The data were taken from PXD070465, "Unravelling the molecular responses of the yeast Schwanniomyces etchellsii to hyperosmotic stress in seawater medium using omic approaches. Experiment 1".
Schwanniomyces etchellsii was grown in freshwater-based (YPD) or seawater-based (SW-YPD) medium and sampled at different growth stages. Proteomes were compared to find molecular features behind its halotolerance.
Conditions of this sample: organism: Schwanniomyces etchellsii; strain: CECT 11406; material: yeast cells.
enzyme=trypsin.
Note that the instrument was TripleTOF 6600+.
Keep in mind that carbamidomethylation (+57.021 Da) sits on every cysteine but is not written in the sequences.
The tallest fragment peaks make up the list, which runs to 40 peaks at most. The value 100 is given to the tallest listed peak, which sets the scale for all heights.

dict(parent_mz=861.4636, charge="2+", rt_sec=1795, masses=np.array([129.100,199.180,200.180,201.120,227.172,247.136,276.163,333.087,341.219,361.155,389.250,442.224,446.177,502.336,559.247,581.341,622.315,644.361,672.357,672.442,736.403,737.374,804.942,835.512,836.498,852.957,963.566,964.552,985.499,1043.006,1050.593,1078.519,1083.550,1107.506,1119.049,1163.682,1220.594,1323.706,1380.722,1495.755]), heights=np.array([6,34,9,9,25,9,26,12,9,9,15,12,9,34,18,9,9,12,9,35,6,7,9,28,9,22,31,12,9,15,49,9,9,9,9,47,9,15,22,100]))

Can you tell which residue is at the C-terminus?
Arginine, written R.

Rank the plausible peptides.
IIDGCLSQYGILITR
ID confidence: very strong

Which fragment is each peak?
a2 199.180 | b2 227.172 | y2 276.163 | int DGC 333.087 | int CLS 361.155 | y3 389.250 | y4 502.336 | b5 559.247 | y6 672.442 | y7 835.512 | precursor-NH3^2 852.957 | y8 963.566 | y9 1050.593 | b10 1107.506 | y10 1163.682 | b11 1220.594 | y11 1323.706 | y12 1380.722 | y13 1495.755

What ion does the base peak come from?
That's y13 at m/z 1495.755, in other words the last 13 residues (DGCLSQYGILITR), charge 1+.

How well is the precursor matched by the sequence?
Theory gives m/z 861.4664; the error is then -3.2 ppm.